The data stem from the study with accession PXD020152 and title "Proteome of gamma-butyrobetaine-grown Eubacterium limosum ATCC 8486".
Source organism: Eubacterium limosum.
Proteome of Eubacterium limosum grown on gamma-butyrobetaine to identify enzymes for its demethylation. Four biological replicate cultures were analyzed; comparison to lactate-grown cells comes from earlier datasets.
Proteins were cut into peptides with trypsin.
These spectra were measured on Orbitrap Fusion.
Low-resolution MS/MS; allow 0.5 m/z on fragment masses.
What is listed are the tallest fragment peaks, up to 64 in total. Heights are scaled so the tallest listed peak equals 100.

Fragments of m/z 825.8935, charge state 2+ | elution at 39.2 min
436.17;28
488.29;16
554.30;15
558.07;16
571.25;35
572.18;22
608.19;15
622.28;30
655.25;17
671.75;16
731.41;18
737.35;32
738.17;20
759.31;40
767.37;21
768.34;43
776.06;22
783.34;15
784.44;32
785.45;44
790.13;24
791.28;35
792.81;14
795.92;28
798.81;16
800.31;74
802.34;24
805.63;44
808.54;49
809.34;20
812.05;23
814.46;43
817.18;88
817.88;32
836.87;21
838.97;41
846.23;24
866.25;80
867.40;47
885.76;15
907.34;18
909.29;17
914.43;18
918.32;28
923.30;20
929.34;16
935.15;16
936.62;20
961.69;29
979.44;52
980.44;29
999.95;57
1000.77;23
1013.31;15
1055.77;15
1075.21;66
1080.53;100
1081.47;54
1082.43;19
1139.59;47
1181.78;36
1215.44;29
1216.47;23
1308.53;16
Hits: {"DLDNLTIEDWFNR": "99%"}
Modifications: none; Mass error: +2.4 ppm; Bond coverage: 6 of 12; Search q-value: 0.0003; Measured neutral mass: 1649.772 Da; Stretches of unproven order: D1-L5, F11-R13
Assignments: 436.17 y3, 622.28 y4, 737.35 y5, 866.25 y6, 979.44 y7, 1080.53 y8, 571.25 b5, 785.45 b7, 914.43 b8, 1215.44 b10, 554.30 b5-NH3, 655.25 b6-NH3, 767.37 b7-H2O, 768.34 y12++ or b7-NH3, 817.18 precursor-H2O++, 738.17 y5 iso1, 867.40 y6 iso1, 980.44 y7 iso1, 1081.47 y8 iso1, 1216.47 b10 iso1